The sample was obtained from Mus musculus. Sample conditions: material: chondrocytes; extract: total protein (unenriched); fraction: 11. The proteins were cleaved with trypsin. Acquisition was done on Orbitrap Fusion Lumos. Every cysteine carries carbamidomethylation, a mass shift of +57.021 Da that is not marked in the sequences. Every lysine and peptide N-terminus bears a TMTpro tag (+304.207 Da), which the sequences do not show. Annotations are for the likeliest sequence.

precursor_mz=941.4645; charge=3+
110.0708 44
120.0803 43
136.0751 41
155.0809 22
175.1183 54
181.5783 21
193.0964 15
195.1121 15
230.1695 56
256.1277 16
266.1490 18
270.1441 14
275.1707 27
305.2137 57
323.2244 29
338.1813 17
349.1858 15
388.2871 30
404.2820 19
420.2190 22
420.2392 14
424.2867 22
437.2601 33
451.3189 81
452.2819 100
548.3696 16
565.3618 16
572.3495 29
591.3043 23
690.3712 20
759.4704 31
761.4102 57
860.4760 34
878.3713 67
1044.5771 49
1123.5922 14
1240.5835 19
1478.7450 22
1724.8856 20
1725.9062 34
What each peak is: [(878.3713, "y9"), (452.2819, "b1 +F"), (759.4704, "b4 +PPL"), (1044.5771, "b9"), (424.2867, "a1"), (266.1490, "internal-PPA"), (270.1441, "internal-PAT"), (120.0803, "immonium F"), (136.0751, "immonium Y"), (305.2137, "intact tag")]
Peptide call: FPPLGGGGGIGYEANPGVPPATMSGSM
Confidence: 60%
Precursor neutral mass: 2821.372 Da